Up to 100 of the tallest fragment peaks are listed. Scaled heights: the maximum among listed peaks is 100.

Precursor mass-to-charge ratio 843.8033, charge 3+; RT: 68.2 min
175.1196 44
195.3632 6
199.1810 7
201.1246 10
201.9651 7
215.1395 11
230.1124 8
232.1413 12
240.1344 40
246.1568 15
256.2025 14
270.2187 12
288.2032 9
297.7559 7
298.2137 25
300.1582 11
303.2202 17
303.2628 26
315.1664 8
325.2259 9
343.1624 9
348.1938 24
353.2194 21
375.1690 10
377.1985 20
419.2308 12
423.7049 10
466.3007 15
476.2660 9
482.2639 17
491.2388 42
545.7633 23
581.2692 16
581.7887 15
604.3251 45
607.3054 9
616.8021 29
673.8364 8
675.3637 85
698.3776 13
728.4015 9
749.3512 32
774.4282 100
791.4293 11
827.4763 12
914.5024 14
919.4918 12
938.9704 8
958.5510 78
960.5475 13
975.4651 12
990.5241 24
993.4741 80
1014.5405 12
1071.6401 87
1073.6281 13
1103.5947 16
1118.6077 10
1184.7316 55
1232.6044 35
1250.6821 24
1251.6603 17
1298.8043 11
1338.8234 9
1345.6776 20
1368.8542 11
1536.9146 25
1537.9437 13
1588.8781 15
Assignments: y1 175.1196, y2 246.1568, y3 377.1985, y4 491.2388, y5 604.3251, y6 675.3637, y7 774.4282, y8 958.5510, y9 1071.6401, y10 1184.7316, y12 1368.8542, y14 1536.9146, b2 348.1938, b3 419.2308, b6 749.3512, b7++ 423.7049, b8 993.4741, b9++ 545.7633, b11 1232.6044, b11++ 616.8021, b12 1345.6776, b8-H2O 975.4651, internal-PAA 240.1344, internal-LK(+56.03)-CO 270.2187, internal-LK(+56.03) 298.2137, internal-PAAI 353.2194, internal-PAAII 466.3007
Best match: YK(+56.03)ASQDPFPAAIILK(+56.03)VALNMAR (80%)
Measured neutral mass: 2528.388 Da

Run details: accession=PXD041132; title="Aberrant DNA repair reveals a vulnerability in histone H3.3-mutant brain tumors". The sample comes from Homo sapiens. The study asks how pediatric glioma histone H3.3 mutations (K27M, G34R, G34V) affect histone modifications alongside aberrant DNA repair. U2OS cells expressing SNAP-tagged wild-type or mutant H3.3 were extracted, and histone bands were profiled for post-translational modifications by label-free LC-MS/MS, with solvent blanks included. Conditions of this sample: strain: U2OS; material: cells (histone gel bands from total extract). Digestion of the proteins employed trypsin. MS instrument: Q Exactive HF | fragmentation: HCD.